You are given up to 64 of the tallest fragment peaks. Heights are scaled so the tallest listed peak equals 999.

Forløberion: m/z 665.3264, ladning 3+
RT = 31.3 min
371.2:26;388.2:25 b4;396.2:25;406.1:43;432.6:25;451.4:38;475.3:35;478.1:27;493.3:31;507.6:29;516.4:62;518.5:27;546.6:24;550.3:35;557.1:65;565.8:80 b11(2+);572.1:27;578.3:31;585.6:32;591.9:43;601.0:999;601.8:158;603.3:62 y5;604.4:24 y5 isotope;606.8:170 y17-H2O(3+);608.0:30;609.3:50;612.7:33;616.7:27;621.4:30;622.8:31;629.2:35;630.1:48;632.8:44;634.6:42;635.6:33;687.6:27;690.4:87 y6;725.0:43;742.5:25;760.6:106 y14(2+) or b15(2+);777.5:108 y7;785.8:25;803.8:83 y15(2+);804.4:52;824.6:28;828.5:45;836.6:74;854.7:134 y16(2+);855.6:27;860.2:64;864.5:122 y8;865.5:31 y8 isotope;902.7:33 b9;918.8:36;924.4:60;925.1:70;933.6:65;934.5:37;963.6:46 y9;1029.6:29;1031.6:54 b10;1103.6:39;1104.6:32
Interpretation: SAQTSAEKVEVSSSQQAEK
Probability: 99%
PTMs: none
Molecular formula: C80H136N24O35
Monoisotopic mass: 1992.9600 Da
Bond coverage: 8 of 18
Protein: Dihydrolipoamide acetyltransferase (aceF, Q600F2)
Residues: 45-63
Order taken from the database: S1-Q3, S5-V9, Q15-K19

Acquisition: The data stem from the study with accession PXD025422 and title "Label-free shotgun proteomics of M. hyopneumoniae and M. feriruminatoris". Species listed for the study: Mesomycoplasma hyopneumoniae 232 and Mycoplasma feriruminatoris. The sample: strain: 232; material: cells; medium: Hayflick medium without glucose with 0.5% sodium pyruvate; time: 48 h growth. The peptides result from digestion with trypsin. Note that the data were acquired on LTQ Orbitrap Velos with CID fragmentation. Fragment m/z values are accurate only to about 0.5.